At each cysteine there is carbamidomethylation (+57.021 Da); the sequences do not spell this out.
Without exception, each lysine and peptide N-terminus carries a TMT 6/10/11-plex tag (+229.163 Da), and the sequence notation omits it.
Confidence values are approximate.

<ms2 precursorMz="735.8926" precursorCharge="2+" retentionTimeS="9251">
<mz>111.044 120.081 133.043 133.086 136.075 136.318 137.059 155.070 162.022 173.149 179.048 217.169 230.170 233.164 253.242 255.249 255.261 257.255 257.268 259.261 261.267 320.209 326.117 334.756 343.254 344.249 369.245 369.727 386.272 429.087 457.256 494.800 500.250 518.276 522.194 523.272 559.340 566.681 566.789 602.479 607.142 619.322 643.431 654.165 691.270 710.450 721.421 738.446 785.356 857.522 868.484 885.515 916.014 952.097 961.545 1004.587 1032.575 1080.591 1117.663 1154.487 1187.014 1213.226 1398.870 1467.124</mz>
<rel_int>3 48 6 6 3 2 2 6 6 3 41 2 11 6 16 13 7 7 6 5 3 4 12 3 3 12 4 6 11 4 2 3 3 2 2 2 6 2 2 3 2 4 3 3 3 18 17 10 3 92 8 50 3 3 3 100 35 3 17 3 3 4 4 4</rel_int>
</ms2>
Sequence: RPPSAFFIFC (tentative, 50%); alternatively RPPSAFFLFC (tentative, 50%)
Assignments, taking the likeliest candidate: 179.048 (y_1 +C), 326.117 (y_2 +F), 386.272 (b_1 +R), 738.446 (b_5), 369.727 (b_5²⁺), 885.515 (b_6 +F), 1032.575 (b_7 +F), 721.421 (b_5-NH3), 868.484 (b_6-NH3), 710.450 (a_5), 857.522 (a_6), 1004.587 (a_7), 500.250 (int(PPSAF)), 120.081 (immonium F), 133.043 (immonium C(cam)), 230.170 (cleaved tag)

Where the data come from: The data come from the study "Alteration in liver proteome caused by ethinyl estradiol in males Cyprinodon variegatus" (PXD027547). The biological material was derived from Cyprinodon variegatus. The sample: run type: fraction series; material: liver; sex: male; TMT mix: 5 ethinyl estradiol 100 ng/L pools and 5 solvent control (DMSO) pools; time: 7 days exposure. Protease: trypsin. Acquisition instrument: LTQ Orbitrap Elite.